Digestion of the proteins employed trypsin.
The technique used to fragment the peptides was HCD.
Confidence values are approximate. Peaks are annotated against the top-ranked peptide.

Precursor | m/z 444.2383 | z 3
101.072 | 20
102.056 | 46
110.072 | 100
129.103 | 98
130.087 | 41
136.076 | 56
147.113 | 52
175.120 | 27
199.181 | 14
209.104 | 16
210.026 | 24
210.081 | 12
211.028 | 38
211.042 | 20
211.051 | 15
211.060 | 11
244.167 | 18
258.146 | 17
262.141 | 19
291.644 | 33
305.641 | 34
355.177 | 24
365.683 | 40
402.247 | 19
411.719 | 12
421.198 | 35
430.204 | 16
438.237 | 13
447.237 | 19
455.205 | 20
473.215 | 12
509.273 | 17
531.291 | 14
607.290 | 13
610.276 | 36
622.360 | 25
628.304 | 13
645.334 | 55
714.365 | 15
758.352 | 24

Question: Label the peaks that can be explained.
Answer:
147.11  y1 +K
438.24  y3 +YQ
509.27  y4 +A
622.36  y5 +L
209.10  b2 +HA
473.22  b4 +YT
610.28  b5 +H
305.64  b5++
355.18  b6++ +V
411.72  b7++ +L
447.24  b8++ +A
129.10  y1-H2O
130.09  y1-NH3
258.15  y2-NH3
455.21  b4-H2O
101.07  imm(Q)
110.07  imm(H)
136.08  imm(Y)

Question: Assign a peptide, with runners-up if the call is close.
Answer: HAYTHVLAYQK
Chance of being right: 0.99

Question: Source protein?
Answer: MICOS complex subunit Mic60 (Mitofilin, P91928), residues 394 to 404.

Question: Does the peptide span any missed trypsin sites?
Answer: The peptide contains none.

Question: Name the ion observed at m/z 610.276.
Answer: m/z 610.276 is assigned as b5, that is, the first 5 residues (HAYTH), charge 1+.